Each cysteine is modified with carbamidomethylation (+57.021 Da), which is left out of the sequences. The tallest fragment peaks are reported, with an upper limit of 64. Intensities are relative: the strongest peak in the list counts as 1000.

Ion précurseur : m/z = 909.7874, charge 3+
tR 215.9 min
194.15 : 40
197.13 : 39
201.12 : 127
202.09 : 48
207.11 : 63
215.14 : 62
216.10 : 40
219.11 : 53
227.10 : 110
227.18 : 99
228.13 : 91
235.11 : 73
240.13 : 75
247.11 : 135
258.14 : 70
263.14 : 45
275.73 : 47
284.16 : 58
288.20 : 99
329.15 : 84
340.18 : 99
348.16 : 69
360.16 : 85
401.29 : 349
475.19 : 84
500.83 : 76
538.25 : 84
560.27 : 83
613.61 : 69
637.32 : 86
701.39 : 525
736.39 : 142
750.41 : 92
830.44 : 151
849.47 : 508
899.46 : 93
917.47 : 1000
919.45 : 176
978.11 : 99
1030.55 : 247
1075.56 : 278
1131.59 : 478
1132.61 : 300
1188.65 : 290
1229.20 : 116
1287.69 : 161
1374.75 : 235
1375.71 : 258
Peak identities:
- 288.20: y2 +LR
- 401.29: y3 +L
- 701.39: y6 +AND
- 830.44: y7 +E
- 917.47: y8 +S
- 1030.55: y9 +L
- 1131.59: y10 +T
- 1287.69: y12 +GV
- 247.11: b2 +VM(ox)
- 348.16: b3 +T
- 899.46: y8-H2O
- 284.16: b3-CH4SO
- 219.11: a2
- 197.13: int TL-H2O
- 201.12: int VT
- 207.11: int FS-CO
- 215.14: int TL
- 227.18: int LL
- 235.11: int FS
- 360.16: int PFD
Call: VM(ox)TPFDDLVTAFSGVTLSEANDLLR
Probability: 0.90
Runners-up: none
Modified residues: oxidation on M2 | Precursor error: -2.5 ppm | Explained intensity: 52% | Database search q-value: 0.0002 | Organism: Schistosoma mansoni

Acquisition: Species sampled: Schistosoma mansoni. Sample details: material: male head; time: adult, 45 days after mouse infection; sex: male. The proteins had been digested by trypsin.